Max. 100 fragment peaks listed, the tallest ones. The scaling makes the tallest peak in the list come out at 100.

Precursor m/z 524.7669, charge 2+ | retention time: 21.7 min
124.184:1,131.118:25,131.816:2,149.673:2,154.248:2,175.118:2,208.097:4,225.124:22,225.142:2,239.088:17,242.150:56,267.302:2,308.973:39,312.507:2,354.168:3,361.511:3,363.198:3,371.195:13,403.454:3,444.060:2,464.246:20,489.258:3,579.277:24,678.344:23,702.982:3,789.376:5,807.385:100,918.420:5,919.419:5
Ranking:
#1 LQQ(deam)VDTSTR	0.99
Error: -0.4 ppm
Cleavages seen: 6 of 8
Source protein: Keratin, type II cytoskeletal 1 (KRT1, P04264)
Residues: 215-223
Residues the ladder does not order: L1-Q2, S7-T8
Ion assignments:
ion	m/z
y1	175.118
b2-17	225.124
b2	242.150
b3-17	354.168
y3	363.198
b3	371.195
y4	464.246
y5	579.277
y6	678.344
y7-18	789.376
y7	807.385
y8-17	918.420
y8-17 13C	919.419

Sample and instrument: Sampled organism(s): Homo sapiens. Fragmentation type: HCD.